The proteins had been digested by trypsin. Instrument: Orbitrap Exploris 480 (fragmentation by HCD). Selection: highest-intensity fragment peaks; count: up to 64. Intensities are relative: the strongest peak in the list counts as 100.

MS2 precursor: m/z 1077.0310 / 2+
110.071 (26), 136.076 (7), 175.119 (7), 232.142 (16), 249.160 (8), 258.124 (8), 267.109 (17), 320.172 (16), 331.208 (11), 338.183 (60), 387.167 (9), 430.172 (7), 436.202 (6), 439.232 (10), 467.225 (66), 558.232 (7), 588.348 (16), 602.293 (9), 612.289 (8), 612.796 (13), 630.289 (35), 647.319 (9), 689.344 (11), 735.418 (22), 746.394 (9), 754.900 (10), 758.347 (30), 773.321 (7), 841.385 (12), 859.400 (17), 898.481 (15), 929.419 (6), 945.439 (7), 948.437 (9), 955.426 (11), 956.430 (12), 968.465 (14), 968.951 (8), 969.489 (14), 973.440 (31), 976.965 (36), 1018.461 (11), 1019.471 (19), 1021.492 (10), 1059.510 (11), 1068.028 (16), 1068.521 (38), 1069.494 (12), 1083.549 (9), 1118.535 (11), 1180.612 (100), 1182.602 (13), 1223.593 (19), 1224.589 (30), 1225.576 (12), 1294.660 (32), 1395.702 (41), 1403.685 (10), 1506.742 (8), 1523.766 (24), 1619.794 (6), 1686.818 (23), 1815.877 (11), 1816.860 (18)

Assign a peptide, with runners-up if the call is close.
SLHEYQTNPNAYFGSIVGR 99%

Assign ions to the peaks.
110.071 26 immonium H
136.076 7 immonium Y
175.119 7 y1
232.142 16 y2
249.160 8 unknown
258.124 8 unknown
267.109 17 HE internal
320.172 16 b3-H2O
331.208 11 y3
338.183 60 b3
387.167 9 unknown
430.172 7 HEY internal
436.202 6 unknown
439.232 10 a4
467.225 66 b4
558.232 7 HEYQ internal
588.348 16 y6
602.293 9 a5
612.289 8 unknown
612.796 13 unknown
630.289 35 b5
647.319 9 unknown
689.344 11 y13-H2O^2
735.418 22 y7
746.394 9 unknown
754.900 10 unknown
758.347 30 b6
773.321 7 unknown
841.385 12 b7-H2O
859.400 17 b7
898.481 15 y8
929.419 6 unknown
945.439 7 a8
948.437 9 unknown
955.426 11 b8-H2O
956.430 12 b8-H2O+i
968.465 14 y17-NH3^2
968.951 8 unknown
969.489 14 unknown
973.440 31 b8
976.965 36 y17^2
1018.461 11 unknown
1019.471 19 unknown
1021.492 10 unknown
1059.510 11 unknown
1068.028 16 parent-H2O^2
1068.521 38 parent-NH3^2
1069.494 12 unknown
1083.549 9 y10
1118.535 11 unknown
1180.612 100 y11
1182.602 13 unknown
1223.593 19 unknown
1224.589 30 unknown
1225.576 12 unknown
1294.660 32 y12
1395.702 41 y13
1403.685 10 unknown
1506.742 8 y14-NH3
1523.766 24 y14
1619.794 6 unknown
1686.818 23 y15
1815.877 11 y16
1816.860 18 unknown

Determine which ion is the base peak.
m/z: 1180.612 | Ion: y11 | Description: the last 11 residues (PNAYFGSIVGR), charge 1+

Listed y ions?
y1, y2, y3, y6, y7, y8, y10, y11, y12, y13, y14, y15, y16 and y17.

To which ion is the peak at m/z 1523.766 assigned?
mz=1523.766; ion=y14; description=the last 14 residues (QTNPNAYFGSIVGR), charge 1+

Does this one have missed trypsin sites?
None present.